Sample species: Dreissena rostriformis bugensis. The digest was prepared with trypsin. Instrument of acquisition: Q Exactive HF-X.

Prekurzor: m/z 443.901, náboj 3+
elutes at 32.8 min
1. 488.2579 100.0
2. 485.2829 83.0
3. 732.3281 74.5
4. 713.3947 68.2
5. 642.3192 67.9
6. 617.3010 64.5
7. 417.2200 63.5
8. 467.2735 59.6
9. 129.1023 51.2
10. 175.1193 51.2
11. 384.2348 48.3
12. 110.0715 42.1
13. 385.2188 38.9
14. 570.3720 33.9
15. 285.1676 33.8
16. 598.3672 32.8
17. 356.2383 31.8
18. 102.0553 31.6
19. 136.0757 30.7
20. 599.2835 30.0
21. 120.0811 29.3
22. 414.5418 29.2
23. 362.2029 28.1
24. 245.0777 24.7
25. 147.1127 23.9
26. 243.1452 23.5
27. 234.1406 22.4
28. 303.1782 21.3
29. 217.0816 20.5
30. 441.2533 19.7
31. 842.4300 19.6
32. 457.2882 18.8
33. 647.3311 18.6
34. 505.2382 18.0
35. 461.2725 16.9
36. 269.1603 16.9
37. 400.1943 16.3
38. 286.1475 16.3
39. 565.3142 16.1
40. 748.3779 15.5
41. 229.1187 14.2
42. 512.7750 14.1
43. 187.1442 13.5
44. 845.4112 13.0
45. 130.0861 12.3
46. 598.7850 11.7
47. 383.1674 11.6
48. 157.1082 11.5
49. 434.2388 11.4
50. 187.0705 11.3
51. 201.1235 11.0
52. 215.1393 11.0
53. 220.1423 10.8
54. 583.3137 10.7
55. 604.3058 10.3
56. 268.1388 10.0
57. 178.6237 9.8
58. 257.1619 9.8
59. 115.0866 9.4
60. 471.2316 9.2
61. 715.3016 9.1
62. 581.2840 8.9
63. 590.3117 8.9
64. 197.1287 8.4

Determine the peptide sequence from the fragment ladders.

From precursor m/z 443.901 and charge 3+, the neutral mass comes to 1328.681 Da.

For the y series, read from the C-terminus and start from water plus a proton (19.018):
y1 175.1193: +156.1015 = R
y2 303.1782: +128.0589 = Q
y3 417.2200: +114.0418 = N
y4 488.2579: +71.0379 = A
y5 617.3010: +129.0431 = E
y6 732.3281: +115.0271 = D
y7 845.4112: +113.0831 = L/I
Gap from the last y ion to MH+: 484.28 = a stretch of undetermined residues

b series | from N-terminus | start H+ (1.007):
b2 285.1676: +284.1603 = possibly Q + R (order not shown)
b3 384.2348: +99.0672 = V
b4 485.2829: +101.0481 = T
b5 598.3672: +113.0843 = L/I
b6 713.3947: +115.0275 = D
b7 842.4300: +129.0353 = E

The steps fix {284.1603}VTLDEANQR, where a mass stands for residues that they leave open. Mass does not tell L from I, so L stands for either.

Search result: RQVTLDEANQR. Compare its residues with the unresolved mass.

RQ accounts for the 284.1603 gap (calc. 284.160).
The whole peptide comes to 1328.680 Da, against 1328.681 measured.

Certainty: high
Ions assigned:
m/z 102.0553: imm. E
m/z 157.1082: y1-H2O
m/z 175.1193: y1
m/z 187.1442: internal-TL-CO
m/z 197.1287: internal-TL-H2O
m/z 201.1235: internal-VT
m/z 215.1393: internal-TL
m/z 217.0816: internal-DE-CO
m/z 229.1187: internal-LD
m/z 234.1406: b4-H2O++
m/z 243.1452: b4++
m/z 245.0777: internal-DE
m/z 268.1388: b2-NH3
m/z 285.1676: b2
m/z 286.1475: y2-NH3
m/z 303.1782: y2
m/z 356.2383: a3
m/z 384.2348: b3
m/z 400.1943: y3-NH3
m/z 417.2200: y3
m/z 457.2882: a4
m/z 467.2735: b4-H2O
m/z 471.2316: y4-NH3
m/z 485.2829: b4
m/z 488.2579: y4
m/z 570.3720: a5
m/z 598.3672: b5
m/z 617.3010: y5
m/z 713.3947: b6
m/z 715.3016: y6-NH3
m/z 732.3281: y6
m/z 842.4300: b7
m/z 845.4112: y7